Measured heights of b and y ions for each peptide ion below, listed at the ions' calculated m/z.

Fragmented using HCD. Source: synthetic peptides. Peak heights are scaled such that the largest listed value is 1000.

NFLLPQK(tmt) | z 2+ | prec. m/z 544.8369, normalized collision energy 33
262.12  290 <b2>
357.74  30 <y4^2>
375.20  590 <b3>
376.28  150 <y1>
488.29  20 <b4>
504.33  50 <y2>
601.39  1000 <y3>
714.47  120 <y4>
827.56  40 <y5>

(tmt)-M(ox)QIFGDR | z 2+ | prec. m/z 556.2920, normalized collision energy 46
175.12  1000 <y1>
290.15  40 <y2>
347.17  80 <y3>
377.21  50 <b1>
494.24  120 <y4>
505.26  70 <b2>
607.32  80 <y5>
618.35  10 <b3>
735.38  120 <y6>

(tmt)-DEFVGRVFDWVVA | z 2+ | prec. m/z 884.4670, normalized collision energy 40
189.12  60 <y2>
345.20  290 <b1>
467.25  170 <b6^2>
474.24  220 <b2>
516.79  30 <b7^2>
589.30  20 <y5>
590.32  50 <b8^2>
621.31  300 <b3>
647.84  1000 <b9^2>
720.38  220 <b4>
740.87  100 <b10^2>
777.40  100 <b5>
790.41  40 <b11^2>
933.50  20 <b6>
1147.63  10 <y10>
1294.66  100 <b9>
1423.74  30 <y12>

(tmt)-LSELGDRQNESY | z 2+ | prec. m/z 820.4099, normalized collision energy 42
182.08  180 <y1>
269.11  100 <y2>
343.25  480 <b1>
430.29  320 <b2>
500.78  120 <b7^2>
559.33  1000 <b3>
621.84  50 <b9^2>
672.41  430 <b4>
686.36  60 <b10^2>
729.43  300 <b5>
729.87  40 <b11^2>
796.36  610 <y6>
844.46  610 <b6>
911.39  60 <y7>
968.41  110 <y8>
1000.56  40 <b7>
1081.49  210 <y9>
1210.53  60 <y10>
1297.57  230 <y11>

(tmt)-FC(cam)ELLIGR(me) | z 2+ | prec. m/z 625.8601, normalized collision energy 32
189.13  1000 <y1>
246.16  180 <y2>
359.24  140 <y3>
377.24  550 <b1>
472.32  140 <y4>
537.27  170 <b2>
585.41  450 <y5>
666.31  710 <b3>
714.45  150 <y6>
779.40  770 <b4>
874.48  410 <y7>
892.48  880 <b5>
1005.56  300 <b6>
1062.59  290 <b7>

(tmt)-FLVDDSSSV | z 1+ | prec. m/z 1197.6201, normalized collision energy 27
377.24  300 <b1>
490.32  490 <b2>
589.39  540 <b3>
704.42  730 <b4>
708.30  20 <y7>
819.45  1000 <b5>
821.39  30 <y8>
906.48  310 <b6>
993.51  310 <b7>
1080.54  290 <b8>